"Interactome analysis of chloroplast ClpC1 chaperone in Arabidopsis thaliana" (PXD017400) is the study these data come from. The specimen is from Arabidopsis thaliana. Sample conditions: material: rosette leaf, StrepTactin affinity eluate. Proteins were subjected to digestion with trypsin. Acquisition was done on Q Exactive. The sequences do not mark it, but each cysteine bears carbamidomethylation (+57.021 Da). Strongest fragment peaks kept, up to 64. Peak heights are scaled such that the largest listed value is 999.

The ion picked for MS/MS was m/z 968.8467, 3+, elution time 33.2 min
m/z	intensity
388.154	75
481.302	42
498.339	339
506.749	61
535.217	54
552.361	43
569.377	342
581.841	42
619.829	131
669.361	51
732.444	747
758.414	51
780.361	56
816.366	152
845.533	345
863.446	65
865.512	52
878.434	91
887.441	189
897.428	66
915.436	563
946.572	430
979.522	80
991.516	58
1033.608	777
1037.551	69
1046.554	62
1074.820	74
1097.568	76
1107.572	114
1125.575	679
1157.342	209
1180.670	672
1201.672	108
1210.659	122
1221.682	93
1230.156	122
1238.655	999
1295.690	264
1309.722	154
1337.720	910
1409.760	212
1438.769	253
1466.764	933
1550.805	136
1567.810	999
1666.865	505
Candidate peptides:
1. EADMVNRVPLIVTGNDFSTLYAPLIR (confident, 99%)
PTMs: none
Molecular formula: C130H210N34O39S
Monoisotopic mass: 2903.5215 Da
Share of listed intensity explained: 88%
Assignments: y4 (498.339), b9 2+ (506.749), y5 (569.377), y10-H2O 2+ (581.841), b11 2+ (619.829), b12 2+ (669.361), y6 (732.444), b7 (816.366), y7 (845.533), a8 (887.441), b8-H2O (897.428), b8 (915.436), y8 (946.572), y9 (1033.608), b10-H2O (1107.572), b10 (1125.575), y10 (1180.670), a11 (1210.659), b11 (1238.655), y11 (1295.690), a12 (1309.722), b12 (1337.720), y12 (1409.760), b13 (1438.769), y13 (1466.764), y14-NH3 (1550.805), y14 (1567.810), y15 (1666.865)